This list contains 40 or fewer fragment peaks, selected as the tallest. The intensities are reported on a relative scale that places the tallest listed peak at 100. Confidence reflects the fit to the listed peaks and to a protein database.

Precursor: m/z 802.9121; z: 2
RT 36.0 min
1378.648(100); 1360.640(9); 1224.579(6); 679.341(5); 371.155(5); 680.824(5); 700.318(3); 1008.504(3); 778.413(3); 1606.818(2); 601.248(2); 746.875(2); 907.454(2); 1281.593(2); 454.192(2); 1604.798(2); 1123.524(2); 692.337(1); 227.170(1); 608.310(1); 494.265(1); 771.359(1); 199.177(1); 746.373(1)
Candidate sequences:
#1 ILPGTDTEVANAFQ[Deamidated]K - highly likely
#2 ILPGTDTEVAN[Deamidated]AFQK - less likely
Positional isomers that this scan does not fully resolve.
Chemical formula: C71H113N17O25
Calculated mass: 1603.8094 Da
Error: +0.2 ppm
Backbone bonds with an ion: 11 of 14
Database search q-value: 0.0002
Protein: Dihydrolipoyl dehydrogenase (CCNA_00346, A0A0H3C3C8)
Measured neutral mass: 1603.810 Da
Identified fragments (top candidate):
mz,ion
199.177,a2
371.155,int. PGTD
494.265,y4
601.248,int. PGTDTE
608.310,y5
679.341,y6
680.824,y13-H2O(2+)
746.373,y14(2+)
746.875,y14(2+) isotope
778.413,y7
907.454,y8
1008.504,y9
1123.524,y10
1224.579,y11
1281.593,y12
1360.640,y13-H2O
1378.648,y13

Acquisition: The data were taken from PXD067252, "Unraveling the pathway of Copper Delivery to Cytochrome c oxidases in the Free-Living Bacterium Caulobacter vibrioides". Sampled organism(s): Caulobacter vibrioides NA1000. Sample conditions: strain: NA1000; material: whole cells. Proteins were cut into peptides with trypsin. Mass spectrometer used: timsTOF Pro.